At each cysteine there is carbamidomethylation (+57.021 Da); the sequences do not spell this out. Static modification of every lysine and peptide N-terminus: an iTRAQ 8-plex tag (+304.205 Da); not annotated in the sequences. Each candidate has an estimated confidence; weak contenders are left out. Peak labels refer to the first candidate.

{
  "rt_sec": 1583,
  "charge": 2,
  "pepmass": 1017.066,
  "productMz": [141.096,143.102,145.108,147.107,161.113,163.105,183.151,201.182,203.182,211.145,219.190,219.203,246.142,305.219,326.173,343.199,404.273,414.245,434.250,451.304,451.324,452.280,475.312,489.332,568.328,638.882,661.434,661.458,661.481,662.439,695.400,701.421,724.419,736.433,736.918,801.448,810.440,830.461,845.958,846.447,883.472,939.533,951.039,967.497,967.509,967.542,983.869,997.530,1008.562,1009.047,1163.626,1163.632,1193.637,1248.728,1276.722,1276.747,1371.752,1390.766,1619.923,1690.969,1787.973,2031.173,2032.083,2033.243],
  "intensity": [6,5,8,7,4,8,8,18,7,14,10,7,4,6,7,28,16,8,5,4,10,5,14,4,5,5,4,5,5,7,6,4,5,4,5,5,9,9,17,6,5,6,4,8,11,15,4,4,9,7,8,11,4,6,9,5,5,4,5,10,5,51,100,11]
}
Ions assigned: 246.14 (y2 +LN) | 343.20 (y3 +P) | 404.27 (b1 +V) | 475.31 (b2 +A) | 701.42 (b4 +PE) | 830.46 (b5 +E) | 967.51 (b6 +H) | 1163.63 (b8 +PV) | 1276.72 (b9 +L) | 695.40 (b10^2 +L) | 1619.92 (b12 +TE) | 810.44 (b12^2) | 845.96 (b13^2 +A) | 1787.97 (b14 +P) | 951.04 (b15^2 +L) | 326.17 (y3-NH3) | 736.92 (b11-H2O^2) | 801.45 (b12-H2O^2) | 1008.56 (parent-NH3^2)
Best candidate: VAPEEHPVLLTEAPLN
Reliability: high
Modified residues: only the fixed ones; Elemental formula: C85[13C]7H149N22[15N]O28; Monoisotopic mass: 2032.1148 Da; Backbone bonds with an ion: 12 of 15; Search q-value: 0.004

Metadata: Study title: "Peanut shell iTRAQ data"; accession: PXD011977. Taxonomy: Arachis hypogaea. Sample conditions: run type: fraction series; material: shell; extract: high-pH reversed-phase peptide fraction; itraq channels: mixed treatment conditions. The protease here was trypsin. Mass spectrometer used: TripleTOF 5600.